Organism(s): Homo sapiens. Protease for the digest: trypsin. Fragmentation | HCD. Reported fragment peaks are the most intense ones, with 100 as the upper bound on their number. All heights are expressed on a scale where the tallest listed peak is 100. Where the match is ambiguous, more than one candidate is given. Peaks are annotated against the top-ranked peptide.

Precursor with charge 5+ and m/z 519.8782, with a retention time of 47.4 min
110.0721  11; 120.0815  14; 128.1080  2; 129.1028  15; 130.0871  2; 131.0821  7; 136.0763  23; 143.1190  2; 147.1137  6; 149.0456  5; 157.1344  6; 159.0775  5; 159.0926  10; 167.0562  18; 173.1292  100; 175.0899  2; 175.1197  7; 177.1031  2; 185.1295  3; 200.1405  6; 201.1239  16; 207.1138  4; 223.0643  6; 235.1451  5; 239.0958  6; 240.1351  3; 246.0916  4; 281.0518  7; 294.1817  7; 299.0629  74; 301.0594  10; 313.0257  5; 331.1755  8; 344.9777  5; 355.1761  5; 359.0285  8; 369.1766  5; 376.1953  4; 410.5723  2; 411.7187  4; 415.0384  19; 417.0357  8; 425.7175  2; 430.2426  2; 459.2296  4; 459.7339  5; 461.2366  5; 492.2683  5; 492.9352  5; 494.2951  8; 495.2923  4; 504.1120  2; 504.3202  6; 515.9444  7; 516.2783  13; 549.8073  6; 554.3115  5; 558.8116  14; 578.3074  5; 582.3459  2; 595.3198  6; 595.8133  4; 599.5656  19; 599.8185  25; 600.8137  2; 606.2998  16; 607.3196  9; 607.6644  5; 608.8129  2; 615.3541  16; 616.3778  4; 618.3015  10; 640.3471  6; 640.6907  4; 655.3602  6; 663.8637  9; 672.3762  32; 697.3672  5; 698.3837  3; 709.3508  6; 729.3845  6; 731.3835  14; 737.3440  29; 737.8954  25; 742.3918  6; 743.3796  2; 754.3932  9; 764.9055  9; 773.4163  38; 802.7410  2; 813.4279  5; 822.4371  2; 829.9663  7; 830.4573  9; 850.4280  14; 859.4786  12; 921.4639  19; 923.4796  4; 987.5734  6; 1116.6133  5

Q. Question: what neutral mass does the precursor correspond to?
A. It comes to 2594.355 Da, via (m/z − 1.00728) × 5.

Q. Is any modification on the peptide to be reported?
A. The answer is no.

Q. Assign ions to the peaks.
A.
175.1197,y1
376.1953,y3
618.3015,y5
731.3835,y6
859.4786,y7
430.2426,y7^2
987.5734,y8
494.2951,y8^2
1116.6133,y9
558.8116,y9^2
615.3541,y10^2
410.5723,y10^3
672.3762,y11^2
737.8954,y12^2
492.2683,y12^3
773.4163,y13^2
515.9444,y13^3
201.1239,b2
549.8073,y9-H2O^2
663.8637,y11-NH3^2
729.3845,y12-NH3^2
764.9055,y13-NH3^2
173.1292,a2
516.2783,parent-H2O^5
120.0815,imm F

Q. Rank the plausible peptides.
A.
1. SLSFRSQMLAMNIEKKLNQNSR - near certain

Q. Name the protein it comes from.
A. Eukaryotic translation initiation factor 3 subunit E (EIF3E, P60228), residues 410 to 431.

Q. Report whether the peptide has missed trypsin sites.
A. 3 missed: after R5, K15 and K16.